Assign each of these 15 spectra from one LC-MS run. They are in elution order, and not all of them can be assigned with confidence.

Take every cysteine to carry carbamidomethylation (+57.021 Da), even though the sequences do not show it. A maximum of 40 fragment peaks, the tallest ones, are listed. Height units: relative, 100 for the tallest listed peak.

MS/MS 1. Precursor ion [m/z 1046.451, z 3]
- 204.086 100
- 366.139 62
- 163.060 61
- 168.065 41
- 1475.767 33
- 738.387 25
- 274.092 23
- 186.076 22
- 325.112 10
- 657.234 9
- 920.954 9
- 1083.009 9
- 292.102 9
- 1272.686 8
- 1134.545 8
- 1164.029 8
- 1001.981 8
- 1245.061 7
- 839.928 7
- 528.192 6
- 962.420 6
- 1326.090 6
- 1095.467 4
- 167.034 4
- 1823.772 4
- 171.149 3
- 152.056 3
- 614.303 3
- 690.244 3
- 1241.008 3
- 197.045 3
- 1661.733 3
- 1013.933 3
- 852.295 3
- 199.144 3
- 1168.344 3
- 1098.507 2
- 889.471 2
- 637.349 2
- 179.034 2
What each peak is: -
Top hit: unidentified

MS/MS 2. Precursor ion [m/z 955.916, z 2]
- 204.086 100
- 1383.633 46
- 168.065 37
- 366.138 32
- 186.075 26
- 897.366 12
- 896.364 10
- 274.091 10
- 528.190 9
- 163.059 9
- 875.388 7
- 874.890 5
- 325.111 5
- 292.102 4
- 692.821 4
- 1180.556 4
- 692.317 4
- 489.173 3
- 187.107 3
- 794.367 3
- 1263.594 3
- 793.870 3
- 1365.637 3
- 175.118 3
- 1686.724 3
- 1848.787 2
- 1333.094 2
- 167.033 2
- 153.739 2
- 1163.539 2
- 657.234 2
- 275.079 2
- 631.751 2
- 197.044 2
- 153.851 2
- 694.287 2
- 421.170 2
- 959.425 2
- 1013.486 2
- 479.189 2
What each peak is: [(204.086, "HexNAc oxonium"), (1383.633, "Y1"), (168.065, "HexNAc-2H2O oxonium"), (366.138, "HexHexNAc oxonium"), (186.075, "HexNAc-H2O oxonium"), (528.190, "Hex2HexNAc oxonium"), (875.388, "Y3++ isotope"), (874.890, "Y3++"), (692.821, "Y1++ isotope"), (1180.556, "Y0"), (692.317, "Y1++"), (794.367, "Y2++ isotope"), (793.870, "Y2++"), (175.118, "y1"), (421.170, "b3")]
Top hit: YEQLQNETR carrying about 730 Da of N-glycan of unsettled composition (good, 90%)

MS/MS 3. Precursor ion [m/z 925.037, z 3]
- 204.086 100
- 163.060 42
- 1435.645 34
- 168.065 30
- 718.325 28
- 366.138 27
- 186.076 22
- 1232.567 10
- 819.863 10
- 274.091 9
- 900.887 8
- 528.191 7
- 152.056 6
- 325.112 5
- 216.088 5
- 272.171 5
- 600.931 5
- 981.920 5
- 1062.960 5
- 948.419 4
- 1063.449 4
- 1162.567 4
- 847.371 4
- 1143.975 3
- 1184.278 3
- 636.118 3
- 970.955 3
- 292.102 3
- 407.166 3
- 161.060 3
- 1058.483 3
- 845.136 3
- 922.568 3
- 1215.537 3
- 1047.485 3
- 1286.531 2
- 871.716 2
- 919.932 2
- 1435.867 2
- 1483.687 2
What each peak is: [(204.086, "HexNAc oxonium"), (1435.645, "Y1"), (168.065, "HexNAc-2H2O oxonium"), (718.325, "Y1++"), (366.138, "HexHexNAc oxonium"), (186.076, "HexNAc-H2O oxonium"), (1232.567, "Y0"), (819.863, "Y2++"), (900.887, "Y3++"), (528.191, "Hex2HexNAc oxonium"), (272.171, "y2"), (600.931, "Y3+++"), (981.920, "Y4++"), (1062.960, "Y5++"), (948.419, "y8"), (847.371, "y7"), (1047.485, "y9")]
Top hit: ANVTSENNMPR plus an N-glycan near 1541 Da; its composition is open (good, 90%)

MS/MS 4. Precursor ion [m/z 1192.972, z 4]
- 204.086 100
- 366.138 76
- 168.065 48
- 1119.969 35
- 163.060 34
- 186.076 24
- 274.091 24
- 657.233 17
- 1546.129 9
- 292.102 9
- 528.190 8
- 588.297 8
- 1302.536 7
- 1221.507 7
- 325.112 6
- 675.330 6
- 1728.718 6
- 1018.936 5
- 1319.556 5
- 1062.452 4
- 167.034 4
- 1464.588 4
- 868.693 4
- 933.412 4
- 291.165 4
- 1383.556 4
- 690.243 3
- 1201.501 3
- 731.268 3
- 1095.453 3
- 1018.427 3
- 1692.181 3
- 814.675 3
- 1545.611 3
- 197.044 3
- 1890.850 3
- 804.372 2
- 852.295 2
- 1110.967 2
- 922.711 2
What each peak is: [(204.086, "HexNAc oxonium"), (366.138, "HexHexNAc oxonium"), (168.065, "HexNAc-2H2O oxonium"), (1119.969, "Y1++"), (186.076, "HexNAc-H2O oxonium"), (274.091, "NeuAc-H2O oxonium"), (657.233, "HexHexNAcNeuAc oxonium"), (292.102, "NeuAc oxonium"), (528.190, "Hex2HexNAc oxonium"), (588.297, "y6"), (1302.536, "y12-NH3"), (1221.507, "Y2++"), (675.330, "y7"), (1018.936, "Y0++ isotope"), (1319.556, "y12"), (1062.452, "y10"), (1464.588, "Y5++"), (868.693, "Y3+++"), (933.412, "y9"), (291.165, "y3"), (1383.556, "Y4++"), (1018.427, "Y0++"), (814.675, "Y2+++"), (1545.611, "b14"), (804.372, "y8"), (922.711, "Y4+++")]
Top hit: ENGTDTVQEEEESPAEGSK, glycosylated (about 2733 Da of glycan, composition uncertain) (good, 90%)

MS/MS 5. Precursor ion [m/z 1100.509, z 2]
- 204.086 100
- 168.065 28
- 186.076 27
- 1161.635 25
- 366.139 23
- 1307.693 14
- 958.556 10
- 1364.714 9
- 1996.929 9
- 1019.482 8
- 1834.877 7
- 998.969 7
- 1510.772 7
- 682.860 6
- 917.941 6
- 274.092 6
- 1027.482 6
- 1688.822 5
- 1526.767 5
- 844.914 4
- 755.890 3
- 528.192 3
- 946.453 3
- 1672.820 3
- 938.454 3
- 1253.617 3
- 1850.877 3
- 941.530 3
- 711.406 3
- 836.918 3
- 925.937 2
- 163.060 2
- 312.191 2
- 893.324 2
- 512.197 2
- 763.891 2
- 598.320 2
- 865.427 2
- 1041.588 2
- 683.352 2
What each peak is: [(204.086, "HexNAc oxonium"), (168.065, "HexNAc-2H2O oxonium"), (186.076, "HexNAc-H2O oxonium"), (1161.635, "Y1"), (366.139, "HexHexNAc oxonium"), (1307.693, "Y1+Fuc"), (958.556, "Y0"), (1364.714, "Y2"), (1510.772, "Y2+Fuc"), (682.860, "Y2++"), (1688.822, "Y4"), (1526.767, "Y3"), (844.914, "Y4++"), (755.890, "Y2+Fuc++"), (528.192, "Hex2HexNAc oxonium"), (1850.877, "Y5"), (711.406, "b7"), (925.937, "Y5++"), (312.191, "b3"), (512.197, "HexHexNAcFuc oxonium"), (763.891, "Y3++"), (598.320, "b6")]
Top hit: TPLTANITK plus an N-glycan near 1241 Da; its composition is open (good, 90%)

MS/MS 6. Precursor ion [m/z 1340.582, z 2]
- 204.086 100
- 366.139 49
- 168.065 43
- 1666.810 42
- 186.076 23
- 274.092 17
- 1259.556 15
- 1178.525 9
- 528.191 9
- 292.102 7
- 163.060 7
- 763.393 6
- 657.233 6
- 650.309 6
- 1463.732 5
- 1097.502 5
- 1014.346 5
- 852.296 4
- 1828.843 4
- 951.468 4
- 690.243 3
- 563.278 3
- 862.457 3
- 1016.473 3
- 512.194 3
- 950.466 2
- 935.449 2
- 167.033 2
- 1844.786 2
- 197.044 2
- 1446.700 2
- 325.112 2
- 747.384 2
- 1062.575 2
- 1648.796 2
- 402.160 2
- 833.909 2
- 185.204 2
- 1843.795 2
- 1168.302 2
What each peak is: [(204.086, "HexNAc oxonium"), (366.139, "HexHexNAc oxonium"), (168.065, "HexNAc-2H2O oxonium"), (1666.810, "Y1"), (186.076, "HexNAc-H2O oxonium"), (1178.525, "Y5++"), (528.191, "Hex2HexNAc oxonium"), (763.393, "y7"), (650.309, "y6"), (1463.732, "Y0"), (1097.502, "Y4++"), (563.278, "y5"), (862.457, "y8"), (1016.473, "Y3++"), (935.449, "Y2++"), (1062.575, "y10"), (402.160, "b4"), (833.909, "Y1++")]
Top hit: SENASLVLSSSNQK with an N-glycan of about 1216 Da, composition not settled (good, 90%)

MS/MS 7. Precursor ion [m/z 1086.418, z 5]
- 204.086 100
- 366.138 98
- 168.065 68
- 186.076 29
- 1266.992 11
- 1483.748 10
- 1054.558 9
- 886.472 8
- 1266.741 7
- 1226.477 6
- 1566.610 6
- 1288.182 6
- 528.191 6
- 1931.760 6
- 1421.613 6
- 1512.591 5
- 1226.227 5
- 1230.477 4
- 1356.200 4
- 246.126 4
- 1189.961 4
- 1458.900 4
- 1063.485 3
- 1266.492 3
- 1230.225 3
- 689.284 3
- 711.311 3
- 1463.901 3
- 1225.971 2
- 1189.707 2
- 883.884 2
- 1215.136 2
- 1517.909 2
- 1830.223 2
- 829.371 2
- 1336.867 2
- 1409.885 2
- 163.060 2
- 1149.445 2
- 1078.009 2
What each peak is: -
Top hit: none found

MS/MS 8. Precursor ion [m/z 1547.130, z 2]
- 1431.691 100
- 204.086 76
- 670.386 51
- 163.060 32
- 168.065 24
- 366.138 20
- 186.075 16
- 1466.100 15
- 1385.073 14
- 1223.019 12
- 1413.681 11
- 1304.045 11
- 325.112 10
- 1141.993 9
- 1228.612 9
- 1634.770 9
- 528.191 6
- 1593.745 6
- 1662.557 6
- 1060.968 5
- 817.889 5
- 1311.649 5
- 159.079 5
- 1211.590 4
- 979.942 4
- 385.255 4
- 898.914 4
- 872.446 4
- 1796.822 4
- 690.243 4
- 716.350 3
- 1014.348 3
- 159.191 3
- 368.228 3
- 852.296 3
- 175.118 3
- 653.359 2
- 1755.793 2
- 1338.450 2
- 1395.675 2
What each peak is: [(1431.691, "Y1"), (204.086, "HexNAc oxonium"), (670.386, "y6"), (168.065, "HexNAc-2H2O oxonium"), (366.138, "HexHexNAc oxonium"), (186.075, "HexNAc-H2O oxonium"), (1228.612, "Y0"), (1634.770, "Y2"), (528.191, "Hex2HexNAc oxonium"), (1060.968, "Y5++"), (817.889, "Y2++"), (979.942, "Y4++"), (385.255, "y3"), (898.914, "Y3++"), (872.446, "y8"), (1796.822, "Y3"), (716.350, "Y1++"), (368.228, "y3-NH3"), (175.118, "y1"), (653.359, "y6-NH3")]
Top hit: EN(HexNAc2Hex9)ISDPTSPLR (good, 90%)

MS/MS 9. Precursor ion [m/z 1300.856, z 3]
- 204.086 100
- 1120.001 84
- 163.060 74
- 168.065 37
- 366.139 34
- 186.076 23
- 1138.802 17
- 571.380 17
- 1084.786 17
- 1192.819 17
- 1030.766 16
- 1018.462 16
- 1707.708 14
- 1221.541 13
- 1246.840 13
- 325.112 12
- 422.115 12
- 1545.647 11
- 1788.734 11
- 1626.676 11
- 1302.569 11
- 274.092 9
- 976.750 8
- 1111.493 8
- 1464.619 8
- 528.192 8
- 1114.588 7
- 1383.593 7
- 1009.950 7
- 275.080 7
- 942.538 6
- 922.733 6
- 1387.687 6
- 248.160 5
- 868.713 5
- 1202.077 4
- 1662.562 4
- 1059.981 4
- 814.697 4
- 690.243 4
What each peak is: [(204.086, "HexNAc oxonium"), (1120.001, "Y1++"), (168.065, "HexNAc-2H2O oxonium"), (366.139, "HexHexNAc oxonium"), (186.076, "HexNAc-H2O oxonium"), (571.380, "y5"), (1018.462, "Y0++"), (1221.541, "Y2++"), (422.115, "b3"), (1302.569, "Y3++"), (976.750, "Y5+++"), (1464.619, "Y5++"), (528.192, "Hex2HexNAc oxonium"), (1114.588, "y10"), (1383.593, "Y4++"), (275.080, "b2"), (942.538, "y8"), (922.733, "Y4+++"), (1387.687, "y13"), (248.160, "y2"), (868.713, "Y3+++"), (814.697, "Y2+++")]
Top hit: CNM(ox)INGTDGDSFHPLITK with an N-glycan of about 1865 Da, composition not settled (good, 90%)

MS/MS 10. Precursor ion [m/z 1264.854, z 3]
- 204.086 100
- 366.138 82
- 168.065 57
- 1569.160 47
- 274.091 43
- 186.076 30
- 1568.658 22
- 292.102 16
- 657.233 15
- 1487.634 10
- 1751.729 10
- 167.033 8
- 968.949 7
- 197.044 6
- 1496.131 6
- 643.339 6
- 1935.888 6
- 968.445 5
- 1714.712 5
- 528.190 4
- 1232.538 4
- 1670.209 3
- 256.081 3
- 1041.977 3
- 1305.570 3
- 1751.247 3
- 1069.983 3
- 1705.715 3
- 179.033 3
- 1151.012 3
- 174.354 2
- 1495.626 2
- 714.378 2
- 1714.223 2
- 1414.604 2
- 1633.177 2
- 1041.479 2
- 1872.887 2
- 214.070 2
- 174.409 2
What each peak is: -
Top hit: unassigned

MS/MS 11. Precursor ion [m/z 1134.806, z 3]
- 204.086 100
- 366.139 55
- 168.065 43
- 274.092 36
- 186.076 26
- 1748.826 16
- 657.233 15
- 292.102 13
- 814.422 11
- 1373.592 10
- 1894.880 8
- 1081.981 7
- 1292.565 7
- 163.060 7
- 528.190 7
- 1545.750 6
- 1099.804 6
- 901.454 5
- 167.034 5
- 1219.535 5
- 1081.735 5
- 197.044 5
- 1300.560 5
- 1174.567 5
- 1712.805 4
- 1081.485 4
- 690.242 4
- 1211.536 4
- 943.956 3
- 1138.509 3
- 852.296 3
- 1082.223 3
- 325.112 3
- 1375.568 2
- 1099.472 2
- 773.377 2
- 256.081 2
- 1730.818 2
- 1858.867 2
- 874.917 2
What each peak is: [(204.086, "HexNAc oxonium"), (366.139, "HexHexNAc oxonium"), (168.065, "HexNAc-2H2O oxonium"), (274.092, "NeuAc-H2O oxonium"), (186.076, "HexNAc-H2O oxonium"), (1748.826, "Y1"), (657.233, "HexHexNAcNeuAc oxonium"), (292.102, "NeuAc oxonium"), (814.422, "y7"), (1894.880, "Y1+Fuc"), (528.190, "Hex2HexNAc oxonium"), (1545.750, "Y0"), (901.454, "y8"), (1219.535, "Y5++"), (1174.567, "y10"), (1138.509, "Y4++"), (773.377, "Y0++"), (874.917, "Y1++")]
Top hit: N(HexNAc3Hex5Fuc1NeuAc1)GTVCLSPPCTLAR (good, 90%)

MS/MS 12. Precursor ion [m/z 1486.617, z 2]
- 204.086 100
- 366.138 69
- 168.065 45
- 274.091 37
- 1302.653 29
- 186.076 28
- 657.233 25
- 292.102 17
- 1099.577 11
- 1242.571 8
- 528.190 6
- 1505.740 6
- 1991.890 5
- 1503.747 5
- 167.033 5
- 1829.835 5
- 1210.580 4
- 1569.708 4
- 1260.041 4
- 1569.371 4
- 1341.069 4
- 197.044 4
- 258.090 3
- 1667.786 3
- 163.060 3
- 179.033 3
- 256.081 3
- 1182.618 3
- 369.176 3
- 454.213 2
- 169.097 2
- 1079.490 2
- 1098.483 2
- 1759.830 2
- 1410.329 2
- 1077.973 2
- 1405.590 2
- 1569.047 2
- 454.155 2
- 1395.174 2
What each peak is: -
Top hit: unassigned

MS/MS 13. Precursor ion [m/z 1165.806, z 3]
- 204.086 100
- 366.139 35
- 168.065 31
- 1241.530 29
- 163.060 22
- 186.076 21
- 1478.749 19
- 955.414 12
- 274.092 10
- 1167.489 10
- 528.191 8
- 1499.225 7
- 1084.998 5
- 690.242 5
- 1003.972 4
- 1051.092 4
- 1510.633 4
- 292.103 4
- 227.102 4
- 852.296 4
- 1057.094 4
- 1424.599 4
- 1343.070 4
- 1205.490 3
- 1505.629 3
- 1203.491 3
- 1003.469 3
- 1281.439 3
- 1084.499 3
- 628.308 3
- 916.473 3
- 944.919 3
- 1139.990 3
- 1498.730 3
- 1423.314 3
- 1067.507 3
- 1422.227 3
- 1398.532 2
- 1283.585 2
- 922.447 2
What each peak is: [(204.086, "HexNAc oxonium"), (366.139, "HexHexNAc oxonium"), (168.065, "HexNAc-2H2O oxonium"), (1241.530, "Y1++"), (186.076, "HexNAc-H2O oxonium"), (955.414, "y8"), (1167.489, "y10"), (528.191, "Hex2HexNAc oxonium"), (1510.633, "y13"), (1343.070, "Y2++"), (628.308, "y5"), (1139.990, "Y0++")]
Top hit: NATYGYVLDDPDPDDGFNYK, glycosylated (about 1216 Da of glycan, composition uncertain) (good, 90%)

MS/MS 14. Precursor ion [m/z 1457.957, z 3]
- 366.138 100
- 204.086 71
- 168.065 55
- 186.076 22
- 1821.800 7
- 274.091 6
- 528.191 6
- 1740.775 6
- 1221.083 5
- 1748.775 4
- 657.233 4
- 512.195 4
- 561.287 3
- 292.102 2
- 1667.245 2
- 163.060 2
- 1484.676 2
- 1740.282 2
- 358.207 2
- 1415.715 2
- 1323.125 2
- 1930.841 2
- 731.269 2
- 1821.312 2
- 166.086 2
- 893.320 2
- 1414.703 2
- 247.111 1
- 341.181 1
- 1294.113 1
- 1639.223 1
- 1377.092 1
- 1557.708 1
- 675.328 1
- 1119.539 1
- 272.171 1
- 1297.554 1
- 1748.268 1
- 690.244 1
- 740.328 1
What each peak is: [(366.138, "HexHexNAc oxonium"), (204.086, "HexNAc oxonium"), (168.065, "HexNAc-2H2O oxonium"), (186.076, "HexNAc-H2O oxonium"), (528.191, "Hex2HexNAc oxonium"), (1221.083, "Y1++"), (512.195, "HexHexNAcFuc oxonium"), (1484.676, "Y4++"), (358.207, "y3"), (247.111, "b2"), (341.181, "y3-NH3"), (1294.113, "Y1+Fuc++"), (1119.539, "Y0++"), (1297.554, "b12"), (740.328, "b6")]
Top hit: VM(ox)YTTQGGGEAWGISVLNPNK with an N-glycan of about 2134 Da, composition not settled (good, 90%)

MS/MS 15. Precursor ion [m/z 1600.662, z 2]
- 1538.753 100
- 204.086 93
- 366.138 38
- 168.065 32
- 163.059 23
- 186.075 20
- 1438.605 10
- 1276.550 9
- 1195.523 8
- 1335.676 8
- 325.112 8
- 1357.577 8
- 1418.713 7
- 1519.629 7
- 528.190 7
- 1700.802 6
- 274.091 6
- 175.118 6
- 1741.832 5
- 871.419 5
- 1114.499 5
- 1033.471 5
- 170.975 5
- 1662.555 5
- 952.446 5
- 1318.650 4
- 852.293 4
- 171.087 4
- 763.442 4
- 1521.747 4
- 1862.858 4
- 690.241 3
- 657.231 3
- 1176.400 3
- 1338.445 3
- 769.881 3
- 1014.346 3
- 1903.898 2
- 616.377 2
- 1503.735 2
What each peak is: [(1538.753, "Y1"), (204.086, "HexNAc oxonium"), (366.138, "HexHexNAc oxonium"), (168.065, "HexNAc-2H2O oxonium"), (186.075, "HexNAc-H2O oxonium"), (1335.676, "Y0"), (528.190, "Hex2HexNAc oxonium"), (175.118, "y1"), (1741.832, "Y2"), (871.419, "Y2++"), (1114.499, "Y5++"), (1033.471, "Y4++"), (952.446, "Y3++"), (763.442, "y6"), (769.881, "Y1++"), (1903.898, "Y3"), (616.377, "y5")]
Top hit: ANNSWFQSILR plus an N-glycan near 1865 Da; its composition is open (good, 90%)

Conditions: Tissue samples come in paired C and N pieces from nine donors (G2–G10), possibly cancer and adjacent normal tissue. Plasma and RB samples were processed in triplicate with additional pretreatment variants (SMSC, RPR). The digesting enzyme was trypsin. Which fragmentation method? HCD.